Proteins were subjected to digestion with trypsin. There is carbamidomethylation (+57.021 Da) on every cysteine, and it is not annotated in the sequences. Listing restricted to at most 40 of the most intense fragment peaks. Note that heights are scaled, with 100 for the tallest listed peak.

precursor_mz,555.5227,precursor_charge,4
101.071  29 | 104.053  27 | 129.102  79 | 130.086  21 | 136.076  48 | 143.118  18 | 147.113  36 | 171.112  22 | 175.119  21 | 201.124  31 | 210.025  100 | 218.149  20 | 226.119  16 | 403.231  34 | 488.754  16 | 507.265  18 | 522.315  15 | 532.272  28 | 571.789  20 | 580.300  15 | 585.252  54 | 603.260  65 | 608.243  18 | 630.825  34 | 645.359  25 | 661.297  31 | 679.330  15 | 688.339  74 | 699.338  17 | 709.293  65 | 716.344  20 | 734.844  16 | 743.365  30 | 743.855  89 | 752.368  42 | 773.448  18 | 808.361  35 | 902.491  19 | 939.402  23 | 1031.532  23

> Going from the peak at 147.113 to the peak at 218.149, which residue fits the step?
The gap is 71.036, which matches alanine (A), residue mass 71.037.

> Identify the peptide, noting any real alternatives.
DKEETIQDTQEEKLEGGAAK, probability 99%

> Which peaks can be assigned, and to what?
101.071 immonium Q
129.102 y1-H2O
130.086 y1-NH3
147.113 y1
201.124 y2-NH3
218.149 y2
226.119 b2-H2O
403.231 y5
507.265 y10-H2O 2+
532.272 y6
571.789 y11-NH3 2+
580.300 y11 2+
585.252 b5-H2O
603.260 b5
630.825 y12 2+
645.359 y7
679.330 y13-H2O 2+
688.339 y13 2+
716.344 b6
743.365 y14-H2O 2+
743.855 y14-NH3 2+
752.368 y14 2+
773.448 y8
902.491 y9
1031.532 y10

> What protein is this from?
Band 4.1-like protein 2 (Epb41l2, O70318), residues 165 to 184.

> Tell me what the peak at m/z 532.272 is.
Assignment for m/z 532.272: y6, i.e. the last 6 residues (EGGAAK), charge 1+.